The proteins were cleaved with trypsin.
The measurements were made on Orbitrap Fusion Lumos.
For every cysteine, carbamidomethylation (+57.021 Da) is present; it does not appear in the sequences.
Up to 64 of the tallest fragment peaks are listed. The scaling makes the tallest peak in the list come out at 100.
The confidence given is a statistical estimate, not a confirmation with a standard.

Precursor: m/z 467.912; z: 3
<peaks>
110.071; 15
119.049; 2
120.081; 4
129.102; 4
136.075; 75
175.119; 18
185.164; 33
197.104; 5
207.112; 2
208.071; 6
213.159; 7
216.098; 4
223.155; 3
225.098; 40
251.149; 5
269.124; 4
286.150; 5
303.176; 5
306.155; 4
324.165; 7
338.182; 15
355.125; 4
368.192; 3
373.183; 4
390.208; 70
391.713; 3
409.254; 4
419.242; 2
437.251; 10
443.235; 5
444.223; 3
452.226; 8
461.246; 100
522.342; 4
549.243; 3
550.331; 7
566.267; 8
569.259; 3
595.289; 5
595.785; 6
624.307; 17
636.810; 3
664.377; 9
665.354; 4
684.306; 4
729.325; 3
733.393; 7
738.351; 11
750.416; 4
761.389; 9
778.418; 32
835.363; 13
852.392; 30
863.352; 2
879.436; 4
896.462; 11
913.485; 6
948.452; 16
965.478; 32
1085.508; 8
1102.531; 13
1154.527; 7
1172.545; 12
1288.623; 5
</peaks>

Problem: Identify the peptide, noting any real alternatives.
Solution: LVSHLNNYASQR - very strong

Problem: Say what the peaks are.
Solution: imm H 110.071 | imm Y 136.075 | y1 175.119 | a2 185.164 | int SH-CO 197.104 | b2 213.159 | int SQ 216.098 | int HL-CO 223.155 | int SH 225.098 | int HL 251.149 | y2-NH3 286.150 | y2 303.176 | int VSH-H2O 306.155 | int VSH 324.165 | int SHL 338.182 | y3-NH3 373.183 | y3 390.208 | a4 409.254 | b4-H2O 419.242 | b4 437.251 | y4-H2O 443.235 | y4-NH3 444.223 | int SHLN 452.226 | y4 461.246 | a5 522.342 | b5 550.331 | y10^2 595.289 | y5 624.307 | b6 664.377 | y6 738.351 | b7-NH3 761.389 | b7 778.418 | y7-NH3 835.363 | y7 852.392 | y8-NH3 948.452 | y8 965.478 | y9-NH3 1085.508 | y9 1102.531 | y10-NH3 1172.545 | y11 1288.623

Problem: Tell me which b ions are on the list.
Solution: b2, b4, b5, b6 and b7.

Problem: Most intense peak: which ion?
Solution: m/z 461.246 is identified as y4, representing the last 4 residues (ASQR), charge 1+.

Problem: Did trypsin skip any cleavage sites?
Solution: It has none.